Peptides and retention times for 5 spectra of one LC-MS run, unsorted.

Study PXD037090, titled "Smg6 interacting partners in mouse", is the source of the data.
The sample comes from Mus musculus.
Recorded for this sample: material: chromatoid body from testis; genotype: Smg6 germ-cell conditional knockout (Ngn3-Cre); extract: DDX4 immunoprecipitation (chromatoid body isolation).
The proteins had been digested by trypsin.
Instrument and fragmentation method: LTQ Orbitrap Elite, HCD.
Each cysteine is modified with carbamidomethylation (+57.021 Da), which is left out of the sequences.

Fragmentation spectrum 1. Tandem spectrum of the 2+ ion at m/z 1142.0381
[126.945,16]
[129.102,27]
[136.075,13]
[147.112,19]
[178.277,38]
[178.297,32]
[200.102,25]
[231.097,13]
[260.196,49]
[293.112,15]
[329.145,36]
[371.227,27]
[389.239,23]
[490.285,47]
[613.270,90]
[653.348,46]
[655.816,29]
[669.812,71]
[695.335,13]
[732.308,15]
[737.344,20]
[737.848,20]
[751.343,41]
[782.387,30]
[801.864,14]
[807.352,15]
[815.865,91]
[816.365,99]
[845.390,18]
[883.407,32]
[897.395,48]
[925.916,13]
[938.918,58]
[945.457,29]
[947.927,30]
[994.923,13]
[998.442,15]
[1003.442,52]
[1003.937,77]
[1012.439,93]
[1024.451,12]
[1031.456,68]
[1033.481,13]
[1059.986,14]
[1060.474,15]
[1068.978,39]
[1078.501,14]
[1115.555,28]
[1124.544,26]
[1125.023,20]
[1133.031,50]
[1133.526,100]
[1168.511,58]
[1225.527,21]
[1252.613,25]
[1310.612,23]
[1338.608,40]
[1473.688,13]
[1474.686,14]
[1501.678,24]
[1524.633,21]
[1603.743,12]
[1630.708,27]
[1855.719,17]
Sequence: MSGNGRELGEHGLYEYTELK, very high
Peak assignments:
- y1-H2O+, 129.10
- imm(Y), 136.08
- y1+, 147.11
- internal TE, 231.10
- y2+, 260.20
- internal YE, 293.11
- y3-H2O+, 371.23
- y3+, 389.24
- y4+, 490.29
- b12++, 613.27
- y5+, 653.35
- b13++, 669.81
- b7+, 732.31
- b14++, 751.34
- y6+, 782.39
- b15-NH3++, 807.35
- b15++, 815.87
- b15++ 13C, 816.37
- b8+, 845.39
- b16++, 897.40
- b17-H2O++, 938.92
- y7+, 945.46
- b17++, 947.93
- b18-H2O++, 1003.44
- b18-NH3++, 1003.94
- b18++, 1012.44
- b10+, 1031.46
- b19-H2O++, 1059.99
- b19-NH3++, 1060.47
- b19++, 1068.98
- y9+, 1115.56
- parent-H2O++, 1133.03
- parent-NH3++, 1133.53
- b11+, 1168.51
- b12+, 1225.53
- y10+, 1252.61
- b13+, 1338.61
- a14+, 1473.69
- a14+ 13C, 1474.69
- b14+, 1501.68
- b15+, 1630.71
Looks chimeric with: AQEVSDEGADQEEEAYLRED [z=2] - b2+ 200.10, b3+ 329.15, y5+ 695.34, y8+ 1024.45, y13+ 1524.63
Retention time: 17.2 min

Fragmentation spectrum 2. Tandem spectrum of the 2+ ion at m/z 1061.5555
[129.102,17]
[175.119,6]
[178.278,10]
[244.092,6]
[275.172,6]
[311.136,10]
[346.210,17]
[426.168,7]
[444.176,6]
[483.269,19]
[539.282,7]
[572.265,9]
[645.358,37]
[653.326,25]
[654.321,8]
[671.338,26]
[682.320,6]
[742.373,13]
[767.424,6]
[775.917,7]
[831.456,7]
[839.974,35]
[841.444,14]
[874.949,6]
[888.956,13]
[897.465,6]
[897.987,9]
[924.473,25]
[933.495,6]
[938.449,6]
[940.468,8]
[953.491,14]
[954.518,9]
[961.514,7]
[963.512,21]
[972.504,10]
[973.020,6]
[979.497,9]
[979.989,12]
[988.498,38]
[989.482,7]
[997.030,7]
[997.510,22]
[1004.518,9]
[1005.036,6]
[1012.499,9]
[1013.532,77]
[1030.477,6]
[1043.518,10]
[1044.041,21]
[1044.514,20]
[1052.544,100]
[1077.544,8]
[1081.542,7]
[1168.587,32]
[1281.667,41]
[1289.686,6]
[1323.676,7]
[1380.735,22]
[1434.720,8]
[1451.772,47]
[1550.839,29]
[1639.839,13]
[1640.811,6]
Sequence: EAQDKVAVLSQNRAEHAQK, very high
Peak assignments:
- y1-H2O+, 129.10
- internal QD, 244.09
- y2+, 275.17
- b3-H2O+, 311.14
- y3+, 346.21
- b4-H2O+, 426.17
- b4+, 444.18
- y4+, 483.27
- b5+, 572.27
- b6-H2O+, 653.33
- b6-NH3+, 654.32
- b6+, 671.34
- b7+, 742.37
- y14++, 775.92
- y15-NH3++, 831.46
- y15++, 839.97
- b8+, 841.44
- b16++, 888.96
- b17++, 924.47
- y8+, 953.49
- b9+, 954.52
- y17++, 961.51
- b18-H2O++, 979.50
- b18-NH3++, 979.99
- b18++, 988.50
- y18++, 997.03
- parent-H2O++, 1052.54
- y9+, 1081.54
- y10+, 1168.59
- y11+, 1281.67
- y12+, 1380.74
- y13+, 1451.77
- y14+, 1550.84
- b15+, 1639.84
Retention time: 9.2 min

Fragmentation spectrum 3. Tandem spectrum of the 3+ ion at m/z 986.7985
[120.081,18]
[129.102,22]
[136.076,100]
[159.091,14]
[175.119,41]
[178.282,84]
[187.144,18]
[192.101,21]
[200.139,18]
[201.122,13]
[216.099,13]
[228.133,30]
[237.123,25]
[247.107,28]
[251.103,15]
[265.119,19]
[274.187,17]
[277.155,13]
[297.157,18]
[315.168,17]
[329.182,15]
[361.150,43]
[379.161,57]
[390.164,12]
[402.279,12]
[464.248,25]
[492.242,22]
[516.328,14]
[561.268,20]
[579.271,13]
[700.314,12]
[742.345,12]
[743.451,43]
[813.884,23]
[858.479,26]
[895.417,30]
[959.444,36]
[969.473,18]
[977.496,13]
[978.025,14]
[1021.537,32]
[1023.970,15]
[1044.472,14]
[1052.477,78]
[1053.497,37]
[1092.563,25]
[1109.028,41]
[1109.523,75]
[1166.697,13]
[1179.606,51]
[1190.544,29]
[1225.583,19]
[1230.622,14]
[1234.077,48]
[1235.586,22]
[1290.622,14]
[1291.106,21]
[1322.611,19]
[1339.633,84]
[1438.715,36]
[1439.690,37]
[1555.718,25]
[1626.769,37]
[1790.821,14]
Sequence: YTNLSYIGEGAYGMVCSAYDNLNKVR, very high
Peak assignments:
- imm(Y), 136.08
- y1+, 175.12
- internal NL-CO, 200.14
- internal LS, 201.12
- internal TN, 216.10
- internal NL, 228.13
- a2+, 237.12
- b2-H2O+, 247.11
- internal SY, 251.10
- b2+, 265.12
- y2+, 274.19
- internal YI, 277.16
- internal NLS-H2O, 297.16
- internal NLS, 315.17
- internal TNL, 329.18
- b3-H2O+, 361.15
- b3+, 379.16
- y3+, 402.28
- a4+, 464.25
- b4+, 492.24
- y4+, 516.33
- b5-H2O+, 561.27
- b5+, 579.27
- b6+, 742.35
- y6+, 743.45
- y14++, 813.88
- y7+, 858.48
- y15++, 895.42
- y17++, 959.44
- y8+, 1021.54
- y18++, 1023.97
- y19++, 1052.48
- y9+, 1092.56
- y20++, 1109.03
- y20++ 13C, 1109.52
- y10+, 1179.61
- y21++, 1190.54
- y22-NH3++, 1225.58
- y22++, 1234.08
- y23++, 1290.62
- y11-NH3+, 1322.61
- y11+, 1339.63
- y12+, 1438.72
- y14+, 1626.77
Retention time: 31.8 min

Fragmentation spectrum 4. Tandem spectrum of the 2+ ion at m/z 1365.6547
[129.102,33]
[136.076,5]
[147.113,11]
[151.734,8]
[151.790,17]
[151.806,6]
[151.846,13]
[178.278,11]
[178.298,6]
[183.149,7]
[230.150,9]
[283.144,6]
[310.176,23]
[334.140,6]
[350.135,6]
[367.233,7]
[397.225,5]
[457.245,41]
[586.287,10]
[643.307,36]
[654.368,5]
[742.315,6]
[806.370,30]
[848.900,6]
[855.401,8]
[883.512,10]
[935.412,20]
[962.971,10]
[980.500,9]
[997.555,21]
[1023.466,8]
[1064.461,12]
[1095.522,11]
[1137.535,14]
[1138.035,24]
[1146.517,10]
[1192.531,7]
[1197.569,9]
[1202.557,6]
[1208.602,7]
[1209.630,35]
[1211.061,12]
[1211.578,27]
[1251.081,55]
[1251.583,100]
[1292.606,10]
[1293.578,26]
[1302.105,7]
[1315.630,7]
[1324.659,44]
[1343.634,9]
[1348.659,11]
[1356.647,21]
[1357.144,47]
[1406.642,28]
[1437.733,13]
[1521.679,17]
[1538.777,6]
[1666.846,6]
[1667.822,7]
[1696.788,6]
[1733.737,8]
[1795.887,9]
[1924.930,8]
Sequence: TKPIWTRNPDDITQEEYGEFYK, very high
Peak assignments:
- y1-H2O+, 129.10
- imm(Y), 136.08
- y1+, 147.11
- b2+, 230.15
- y2+, 310.18
- internal GEF, 334.14
- internal EYG, 350.14
- internal PIW, 397.23
- y3+, 457.25
- y4+, 586.29
- y5+, 643.31
- internal PIWTR, 654.37
- y6+, 806.37
- b7+, 883.51
- y7+, 935.41
- b16++, 962.97
- b8+, 997.56
- y8+, 1064.46
- b19++, 1137.54
- b19++ 13C, 1138.04
- y9+, 1192.53
- y19++, 1202.56
- b10+, 1209.63
- b20++, 1211.06
- y20++, 1251.08
- y20++ 13C, 1251.58
- b21++, 1292.61
- y10+, 1293.58
- b11+, 1324.66
- parent-H2O++, 1356.65
- parent-NH3++, 1357.14
- y11+, 1406.64
- b12+, 1437.73
- y12+, 1521.68
- b13+, 1538.78
- b14+, 1666.85
- y14+, 1733.74
- b15+, 1795.89
- b16+, 1924.93
Retention time: 21.0 min

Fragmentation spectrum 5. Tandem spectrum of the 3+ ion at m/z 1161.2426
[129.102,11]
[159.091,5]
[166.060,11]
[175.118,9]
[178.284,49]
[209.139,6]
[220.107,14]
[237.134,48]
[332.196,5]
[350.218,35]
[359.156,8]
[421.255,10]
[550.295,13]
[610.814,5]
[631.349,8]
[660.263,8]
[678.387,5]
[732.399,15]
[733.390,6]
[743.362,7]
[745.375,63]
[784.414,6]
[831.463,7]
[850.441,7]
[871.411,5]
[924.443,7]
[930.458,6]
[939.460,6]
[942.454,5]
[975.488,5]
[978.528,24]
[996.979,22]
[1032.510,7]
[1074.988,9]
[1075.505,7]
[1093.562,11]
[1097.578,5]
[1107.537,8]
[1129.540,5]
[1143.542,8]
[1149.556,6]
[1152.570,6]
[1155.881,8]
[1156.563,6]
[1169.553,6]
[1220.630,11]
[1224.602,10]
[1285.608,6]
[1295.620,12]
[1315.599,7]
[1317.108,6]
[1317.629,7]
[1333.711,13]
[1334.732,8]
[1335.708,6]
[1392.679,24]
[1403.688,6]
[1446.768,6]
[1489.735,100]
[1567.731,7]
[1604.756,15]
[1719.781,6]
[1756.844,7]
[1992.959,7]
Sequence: VHLAEKGDGAELIWDKDDPPAMDFVTSAANLR, very high
Peak assignments:
- imm(W), 159.09
- y1+, 175.12
- a2+, 209.14
- b2+, 237.13
- b3+, 350.22
- internal DKD, 359.16
- b4+, 421.26
- b5+, 550.30
- b12++, 610.81
- y6+, 631.35
- b6+, 678.39
- y7+, 732.40
- y14++, 745.38
- y8+, 831.46
- b8+, 850.44
- y17++, 924.44
- b17-H2O++, 930.46
- b17++, 939.46
- y9+, 978.53
- b18++, 996.98
- y19++, 1074.99
- y10+, 1093.56
- b11+, 1107.54
- b21++, 1129.54
- b12+, 1220.63
- y11+, 1224.60
- y12+, 1295.62
- b24-H2O++, 1317.11
- b24-NH3++, 1317.63
- b13+, 1333.71
- y13+, 1392.68
- y14+, 1489.74
- y15+, 1604.76
- y16+, 1719.78
- b18+, 1992.96
Retention time: 26.8 min